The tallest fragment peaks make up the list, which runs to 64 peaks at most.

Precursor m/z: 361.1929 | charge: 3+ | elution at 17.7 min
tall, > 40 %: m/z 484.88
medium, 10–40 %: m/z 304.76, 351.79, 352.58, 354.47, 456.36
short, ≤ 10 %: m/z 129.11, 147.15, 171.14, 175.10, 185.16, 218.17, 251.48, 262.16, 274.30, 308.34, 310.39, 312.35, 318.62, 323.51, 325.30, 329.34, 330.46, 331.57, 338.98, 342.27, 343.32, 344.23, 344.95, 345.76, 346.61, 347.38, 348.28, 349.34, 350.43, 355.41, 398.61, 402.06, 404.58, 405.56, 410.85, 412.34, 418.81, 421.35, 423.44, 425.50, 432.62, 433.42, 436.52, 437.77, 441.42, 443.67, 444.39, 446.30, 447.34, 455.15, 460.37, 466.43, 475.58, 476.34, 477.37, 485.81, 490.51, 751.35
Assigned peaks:
m/z 147.15: y1 +K
m/z 218.17: y2 +A
m/z 446.30: y4 +VE
m/z 456.36: y8²⁺
m/z 304.76: y8³⁺
m/z 484.88: y9²⁺ +G
m/z 447.34: y4 iso1
Putative peptide: IGDHNVVEAK, 99%
Modified residues: none
Mass error: +0.5 ppm
Bonds covered: 5 of 9
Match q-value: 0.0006
Precursor neutral mass: 1080.557 Da

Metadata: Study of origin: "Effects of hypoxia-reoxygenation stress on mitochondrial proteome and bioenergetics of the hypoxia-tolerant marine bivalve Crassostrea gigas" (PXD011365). The sample derives from Magallana gigas. Conditions of this sample: material: gill mitochondria; extract: phosphoprotein-enriched mitochondrial proteins. The protease used was trypsin. The method of fragmentation was CID. Expect fragment mass errors of up to 0.5 m/z.